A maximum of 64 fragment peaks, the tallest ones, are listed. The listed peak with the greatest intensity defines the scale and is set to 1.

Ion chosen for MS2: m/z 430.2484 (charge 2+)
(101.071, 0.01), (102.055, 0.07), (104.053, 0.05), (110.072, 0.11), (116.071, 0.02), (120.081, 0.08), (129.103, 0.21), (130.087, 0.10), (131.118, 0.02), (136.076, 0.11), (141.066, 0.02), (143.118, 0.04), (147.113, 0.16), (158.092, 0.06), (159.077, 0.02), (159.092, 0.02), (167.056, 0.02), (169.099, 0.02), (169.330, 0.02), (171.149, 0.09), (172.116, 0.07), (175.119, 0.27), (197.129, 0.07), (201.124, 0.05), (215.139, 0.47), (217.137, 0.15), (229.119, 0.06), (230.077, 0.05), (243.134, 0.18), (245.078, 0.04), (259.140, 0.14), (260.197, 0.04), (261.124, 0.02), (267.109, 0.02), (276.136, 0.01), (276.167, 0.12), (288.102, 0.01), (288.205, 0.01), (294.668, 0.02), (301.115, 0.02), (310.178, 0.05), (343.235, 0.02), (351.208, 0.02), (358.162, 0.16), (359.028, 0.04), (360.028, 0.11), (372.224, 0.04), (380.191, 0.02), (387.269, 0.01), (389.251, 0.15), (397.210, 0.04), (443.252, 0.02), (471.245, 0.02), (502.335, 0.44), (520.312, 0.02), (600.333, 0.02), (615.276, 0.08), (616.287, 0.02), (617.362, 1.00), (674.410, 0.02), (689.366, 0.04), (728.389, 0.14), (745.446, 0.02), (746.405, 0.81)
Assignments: [(175.12, "y1"), (276.17, "y2"), (389.25, "y3"), (502.34, "y4"), (617.36, "y5"), (746.41, "y6"), (243.13, "b2"), (358.16, "b3"), (471.25, "b4"), (158.09, "y1-NH3"), (259.14, "y2-NH3"), (372.22, "y3-NH3"), (600.33, "y5-NH3"), (728.39, "y6-H2O"), (215.14, "a2"), (443.25, "a4"), (201.12, "int(DL-CO)"), (229.12, "int(DL)"), (245.08, "int(ED)"), (102.06, "imm(E)")]
Putative IDs:
- IEDLITR [almost certain]
Calculated monoisotopic mass: 858.4811 Da
Intensity explained: 67%
Backbone bonds with an ion: 6 of 6
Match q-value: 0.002
Observed mass: 858.482 Da
Order taken from the database: none

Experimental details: For digestion, trypsin was used. Data were collected on Q Exactive.